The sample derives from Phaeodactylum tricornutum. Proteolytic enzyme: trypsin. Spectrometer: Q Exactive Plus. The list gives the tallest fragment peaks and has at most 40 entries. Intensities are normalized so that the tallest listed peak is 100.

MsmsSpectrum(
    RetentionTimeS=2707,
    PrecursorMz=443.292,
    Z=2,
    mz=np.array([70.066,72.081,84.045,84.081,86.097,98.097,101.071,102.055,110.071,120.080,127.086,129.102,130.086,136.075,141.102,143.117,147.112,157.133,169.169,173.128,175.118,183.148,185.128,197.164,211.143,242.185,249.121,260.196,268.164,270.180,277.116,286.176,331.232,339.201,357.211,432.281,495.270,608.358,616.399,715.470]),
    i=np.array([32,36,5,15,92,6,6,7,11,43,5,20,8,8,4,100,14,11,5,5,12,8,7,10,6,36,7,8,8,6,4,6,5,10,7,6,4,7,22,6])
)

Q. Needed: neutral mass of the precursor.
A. The calculation (m/z − 1.00728) × 2 returns 884.569 Da.

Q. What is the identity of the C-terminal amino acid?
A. Lysine, written K.

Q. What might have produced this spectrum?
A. [Carbamidomethyl]-LVALTALK
Confidence in the match: 0.85
Lower-ranked matches: none of these (prob. 0.15)

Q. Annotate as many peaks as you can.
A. 147.112 (y(1) +K); 260.196 (y(2) +L); 331.232 (y(3) +A); 432.281 (y(4) +T); 616.399 (y(6) +AL); 715.470 (y(7) +V); 270.180 (b(2) +[Carbamidomethyl]-LV); 129.102 (y(1)-18); 130.086 (y(1)-17); 143.117 (a(1)); 242.185 (a(2)); 157.133 (internal AL-28); 185.128 (internal AL); 268.164 (internal ALT-18); 286.176 (internal ALT); 357.211 (internal ALTA); 72.081 (imm. V); 84.081 (imm. K-17); 86.097 (imm. L/I)

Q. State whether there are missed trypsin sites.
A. It has none.

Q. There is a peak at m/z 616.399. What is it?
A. m/z 616.399 is identified as y(6), representing the last 6 residues (ALTALK), charge 1+.